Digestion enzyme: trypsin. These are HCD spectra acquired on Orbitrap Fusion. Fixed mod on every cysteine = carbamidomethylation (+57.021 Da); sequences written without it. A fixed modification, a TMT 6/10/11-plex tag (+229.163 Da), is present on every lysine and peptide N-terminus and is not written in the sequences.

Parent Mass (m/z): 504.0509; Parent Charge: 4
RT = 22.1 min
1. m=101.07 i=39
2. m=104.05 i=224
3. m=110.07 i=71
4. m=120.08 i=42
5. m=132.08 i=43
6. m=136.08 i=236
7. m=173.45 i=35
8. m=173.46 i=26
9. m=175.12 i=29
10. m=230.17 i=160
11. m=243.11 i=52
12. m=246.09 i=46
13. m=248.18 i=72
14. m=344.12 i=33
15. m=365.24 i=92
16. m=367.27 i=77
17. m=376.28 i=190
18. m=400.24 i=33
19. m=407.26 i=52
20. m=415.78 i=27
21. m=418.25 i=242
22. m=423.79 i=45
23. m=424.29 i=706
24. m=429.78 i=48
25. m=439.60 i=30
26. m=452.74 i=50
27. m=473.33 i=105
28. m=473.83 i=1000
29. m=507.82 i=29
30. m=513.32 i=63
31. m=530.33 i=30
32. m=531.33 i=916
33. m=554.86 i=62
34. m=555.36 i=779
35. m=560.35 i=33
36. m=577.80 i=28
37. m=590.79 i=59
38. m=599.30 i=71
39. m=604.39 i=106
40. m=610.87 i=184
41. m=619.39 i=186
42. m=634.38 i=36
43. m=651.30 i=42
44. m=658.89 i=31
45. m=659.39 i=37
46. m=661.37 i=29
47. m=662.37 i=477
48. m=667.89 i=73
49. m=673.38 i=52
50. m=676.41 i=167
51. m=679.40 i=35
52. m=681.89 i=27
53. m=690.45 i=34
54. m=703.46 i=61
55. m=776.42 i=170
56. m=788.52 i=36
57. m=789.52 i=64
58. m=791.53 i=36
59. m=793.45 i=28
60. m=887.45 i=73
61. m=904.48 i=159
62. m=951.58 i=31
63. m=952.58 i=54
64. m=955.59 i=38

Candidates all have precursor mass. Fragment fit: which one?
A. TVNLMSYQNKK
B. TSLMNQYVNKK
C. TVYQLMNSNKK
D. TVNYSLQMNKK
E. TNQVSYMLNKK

B = TSLMNQYVNKK.

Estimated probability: 0.99
Ions assigned: y1 376.28; y2(2+) 367.27; y3(2+) 424.29; y4(2+) 473.83; y5(2+) 555.36; y6(2+) 619.39; y7(2+) 676.41; b2 418.25; b3 531.33; b4 662.37; b5 776.42; b6 904.48; y3-NH3(2+) 415.78; y6-NH3(2+) 610.87; y7-NH3(2+) 667.89; b2-H2O 400.24; b3-H2O 513.32; b6-NH3 887.45; int. NQ 243.11; int. MN 246.09; immonium Q 101.07; immonium M 104.05; immonium Y 136.08; intact tag 230.17